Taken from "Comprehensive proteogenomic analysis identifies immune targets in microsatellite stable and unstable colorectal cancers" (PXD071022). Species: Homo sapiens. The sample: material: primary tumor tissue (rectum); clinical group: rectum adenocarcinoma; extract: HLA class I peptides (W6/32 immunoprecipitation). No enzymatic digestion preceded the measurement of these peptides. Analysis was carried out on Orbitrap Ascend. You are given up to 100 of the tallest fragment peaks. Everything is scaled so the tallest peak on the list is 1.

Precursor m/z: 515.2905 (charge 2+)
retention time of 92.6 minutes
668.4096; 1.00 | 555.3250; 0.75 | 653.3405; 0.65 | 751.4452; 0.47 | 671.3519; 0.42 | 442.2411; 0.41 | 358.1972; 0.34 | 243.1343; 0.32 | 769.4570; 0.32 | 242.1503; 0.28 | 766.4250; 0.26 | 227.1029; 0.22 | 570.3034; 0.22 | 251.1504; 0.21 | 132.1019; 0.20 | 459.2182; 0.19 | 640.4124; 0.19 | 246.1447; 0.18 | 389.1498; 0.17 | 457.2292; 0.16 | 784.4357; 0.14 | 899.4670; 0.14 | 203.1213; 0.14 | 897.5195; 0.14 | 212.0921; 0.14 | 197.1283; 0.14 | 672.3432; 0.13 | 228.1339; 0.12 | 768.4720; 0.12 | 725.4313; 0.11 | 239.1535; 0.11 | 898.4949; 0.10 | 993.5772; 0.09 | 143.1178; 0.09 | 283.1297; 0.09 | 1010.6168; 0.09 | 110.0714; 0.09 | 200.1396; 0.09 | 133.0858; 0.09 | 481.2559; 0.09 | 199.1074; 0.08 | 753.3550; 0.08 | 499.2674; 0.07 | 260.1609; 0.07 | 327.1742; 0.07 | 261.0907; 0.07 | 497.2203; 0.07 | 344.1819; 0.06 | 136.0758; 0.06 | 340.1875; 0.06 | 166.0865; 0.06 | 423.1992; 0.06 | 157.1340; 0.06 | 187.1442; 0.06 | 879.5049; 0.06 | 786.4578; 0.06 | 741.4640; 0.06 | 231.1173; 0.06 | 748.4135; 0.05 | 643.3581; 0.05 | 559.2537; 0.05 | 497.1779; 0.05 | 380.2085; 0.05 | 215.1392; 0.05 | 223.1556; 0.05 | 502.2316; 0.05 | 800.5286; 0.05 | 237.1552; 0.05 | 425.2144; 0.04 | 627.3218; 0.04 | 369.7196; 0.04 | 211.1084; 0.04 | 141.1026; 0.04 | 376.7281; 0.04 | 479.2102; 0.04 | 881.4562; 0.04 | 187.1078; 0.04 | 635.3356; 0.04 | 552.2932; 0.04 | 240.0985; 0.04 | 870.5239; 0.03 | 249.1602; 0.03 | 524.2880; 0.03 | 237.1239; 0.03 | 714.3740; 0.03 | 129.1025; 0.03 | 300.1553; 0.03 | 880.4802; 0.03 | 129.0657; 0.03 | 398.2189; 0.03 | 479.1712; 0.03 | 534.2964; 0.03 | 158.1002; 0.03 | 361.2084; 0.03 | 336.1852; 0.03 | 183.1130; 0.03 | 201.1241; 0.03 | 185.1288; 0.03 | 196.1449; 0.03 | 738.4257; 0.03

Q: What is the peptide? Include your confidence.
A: HLFTATINL [0.99]

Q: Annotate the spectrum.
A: 653.3405: b6-H2O; 671.3519: b6; 766.4250: b7-H2O; 570.3034: b5; 251.1504: b2; 132.1019: y1; 246.1447: y2; 784.4357: b7; 228.1339: y2-H2O; 110.0714: imm(H); 481.2559: b4-H2O; 499.2674: b4; 327.1742: b6-H2O²⁺; 643.3581: a6; 380.2085: b3-H2O; 223.1556: a2; 881.4562: b8-NH3; 552.2932: b5-H2O; 398.2189: b3

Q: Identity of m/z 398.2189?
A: What appears at m/z 398.2189 is b3, namely the first 3 residues (HLF), charge 1+.

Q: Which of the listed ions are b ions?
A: b2, b3, b4, b5, b6 and b7.

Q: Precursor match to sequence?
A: A theoretical m/z of 515.2900 puts the error at +0.9 ppm.